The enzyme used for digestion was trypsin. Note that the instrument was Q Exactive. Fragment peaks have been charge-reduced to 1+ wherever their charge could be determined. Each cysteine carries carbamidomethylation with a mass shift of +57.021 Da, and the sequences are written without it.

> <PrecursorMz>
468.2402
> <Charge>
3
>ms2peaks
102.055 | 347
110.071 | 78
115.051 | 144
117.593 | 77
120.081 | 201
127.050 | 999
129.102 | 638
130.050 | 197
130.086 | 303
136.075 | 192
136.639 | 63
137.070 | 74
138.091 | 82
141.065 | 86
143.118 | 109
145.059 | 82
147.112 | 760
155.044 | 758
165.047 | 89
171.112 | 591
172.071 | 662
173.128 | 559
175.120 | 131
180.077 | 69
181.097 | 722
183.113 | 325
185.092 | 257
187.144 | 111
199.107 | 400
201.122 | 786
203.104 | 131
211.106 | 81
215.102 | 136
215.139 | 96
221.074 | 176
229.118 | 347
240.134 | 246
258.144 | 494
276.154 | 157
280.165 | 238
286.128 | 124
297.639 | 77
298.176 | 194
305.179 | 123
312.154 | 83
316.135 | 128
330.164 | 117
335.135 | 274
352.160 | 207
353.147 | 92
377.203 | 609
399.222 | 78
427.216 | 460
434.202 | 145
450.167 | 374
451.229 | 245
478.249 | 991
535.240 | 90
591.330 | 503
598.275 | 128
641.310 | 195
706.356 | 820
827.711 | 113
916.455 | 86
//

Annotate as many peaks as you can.
102.055 → imm. E
129.102 → y1-H2O
130.086 → y1-NH3
147.112 → y1
155.044 → b2-NH3
172.071 → b2
258.144 → y2-H2O
276.154 → y2
280.165 → int PTV-H2O
298.176 → int PTV
312.154 → int TVE-H2O
330.164 → int TVE
352.160 → b4-H2O
353.147 → b4-NH3
377.203 → y3
427.216 → int PTVE
451.229 → b5-H2O
478.249 → y4
591.330 → y5
598.275 → b6
641.310 → int PTVEVD
706.356 → y6
916.455 → y8-H2O

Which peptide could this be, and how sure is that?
{"GNPTVEVDLTTEK": "confident"}

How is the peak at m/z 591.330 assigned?
Peak at m/z 591.330, assigned y5: the last 5 residues (LTTEK), charge 1+.

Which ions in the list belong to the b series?
b2 and b6.